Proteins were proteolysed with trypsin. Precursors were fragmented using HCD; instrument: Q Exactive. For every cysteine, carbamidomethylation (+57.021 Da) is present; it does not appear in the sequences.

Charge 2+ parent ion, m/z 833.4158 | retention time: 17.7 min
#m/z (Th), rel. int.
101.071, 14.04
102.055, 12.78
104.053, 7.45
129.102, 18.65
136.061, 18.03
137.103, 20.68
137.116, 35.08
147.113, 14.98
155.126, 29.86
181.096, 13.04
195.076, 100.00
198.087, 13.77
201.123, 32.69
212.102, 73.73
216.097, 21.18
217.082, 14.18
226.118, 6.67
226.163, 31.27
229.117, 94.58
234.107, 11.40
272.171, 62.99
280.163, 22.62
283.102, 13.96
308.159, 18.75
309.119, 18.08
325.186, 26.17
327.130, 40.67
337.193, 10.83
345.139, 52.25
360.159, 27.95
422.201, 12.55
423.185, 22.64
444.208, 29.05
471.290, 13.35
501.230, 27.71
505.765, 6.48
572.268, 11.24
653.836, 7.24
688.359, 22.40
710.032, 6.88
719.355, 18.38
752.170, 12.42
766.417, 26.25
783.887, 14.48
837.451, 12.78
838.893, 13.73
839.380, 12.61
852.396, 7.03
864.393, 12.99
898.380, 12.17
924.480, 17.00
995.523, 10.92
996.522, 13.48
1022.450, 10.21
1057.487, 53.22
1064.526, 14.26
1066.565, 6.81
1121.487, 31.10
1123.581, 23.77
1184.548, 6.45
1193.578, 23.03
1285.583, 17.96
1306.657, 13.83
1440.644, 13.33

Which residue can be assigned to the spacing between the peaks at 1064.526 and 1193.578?
The gap is 129.052, which matches glutamate (E), residue mass 129.043.

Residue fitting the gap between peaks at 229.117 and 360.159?
Observed difference: 131.042. Matching residue: methionine (M). Residue mass: 131.040.

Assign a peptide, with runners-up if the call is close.
VEMLETER[+10.0083]GQQEAK[+8.0142]
Estimated probability: 0.99

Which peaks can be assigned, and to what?
y1 = 155.126; y2 = 226.163; y9 = 1064.526; y10 = 1193.578; y11 = 1306.657; y11^2+ = 653.836; y12^2+ = 719.355; y13^2+ = 783.887; b2 = 229.117; b3 = 360.159; b12 = 1440.644; y1-H2O = 137.116; y3-H2O = 337.193; a2 = 201.123; immonium Q = 101.071; immonium E = 102.055; immonium M = 104.053

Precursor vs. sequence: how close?
The deviation from the calculated m/z of 833.4152 is +0.7 ppm.